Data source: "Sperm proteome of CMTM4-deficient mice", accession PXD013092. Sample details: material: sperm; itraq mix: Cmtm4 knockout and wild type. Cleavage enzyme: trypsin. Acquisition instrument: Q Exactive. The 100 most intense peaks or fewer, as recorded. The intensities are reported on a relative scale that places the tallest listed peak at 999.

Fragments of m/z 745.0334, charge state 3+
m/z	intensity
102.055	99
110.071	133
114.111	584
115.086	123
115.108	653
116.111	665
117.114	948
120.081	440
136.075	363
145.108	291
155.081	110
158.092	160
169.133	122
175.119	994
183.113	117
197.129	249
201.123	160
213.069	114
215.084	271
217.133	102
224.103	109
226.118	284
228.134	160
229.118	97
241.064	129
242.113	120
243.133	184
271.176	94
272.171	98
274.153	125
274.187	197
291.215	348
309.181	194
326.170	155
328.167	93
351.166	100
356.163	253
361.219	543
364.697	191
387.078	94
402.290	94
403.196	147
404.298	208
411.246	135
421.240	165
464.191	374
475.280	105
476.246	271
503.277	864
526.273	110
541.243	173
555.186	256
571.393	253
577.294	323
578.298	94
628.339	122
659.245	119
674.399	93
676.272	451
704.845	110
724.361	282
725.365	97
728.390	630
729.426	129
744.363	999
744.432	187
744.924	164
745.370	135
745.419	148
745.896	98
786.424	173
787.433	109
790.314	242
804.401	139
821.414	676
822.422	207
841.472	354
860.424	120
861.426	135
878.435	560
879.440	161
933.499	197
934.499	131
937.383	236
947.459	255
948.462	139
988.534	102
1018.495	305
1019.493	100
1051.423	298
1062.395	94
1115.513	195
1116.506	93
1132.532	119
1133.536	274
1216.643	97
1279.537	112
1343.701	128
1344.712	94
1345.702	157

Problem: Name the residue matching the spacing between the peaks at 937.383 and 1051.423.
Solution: Taking the difference yields 114.040, in agreement with asparagine (N), residue mass 114.043.

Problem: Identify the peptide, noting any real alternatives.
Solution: (+144.10)-VMQPQILEVNFNPDC(+57.02)ER (0.99)

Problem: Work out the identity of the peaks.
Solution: 102.055 = E immonium, 114.111 = reporter ion, 115.108 = reporter ion, 116.111 = reporter ion, 117.114 = reporter ion, 120.081 = F immonium, 145.108 = tag ion, 158.092 = y1-NH3, 175.119 = y1, 464.191 = y3, 475.280 = a3, 503.277 = b3, 659.245 = y5-NH3, 676.272 = y5, 728.390 = b5, 790.314 = y6, 841.472 = b6, 937.383 = y7, 1051.423 = y8, 1279.537 = y10

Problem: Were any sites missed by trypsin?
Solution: None.

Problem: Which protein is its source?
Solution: Tubulin--tyrosine ligase-like protein 12 (Ttll12, Q3UDE2), residues 593 to 609.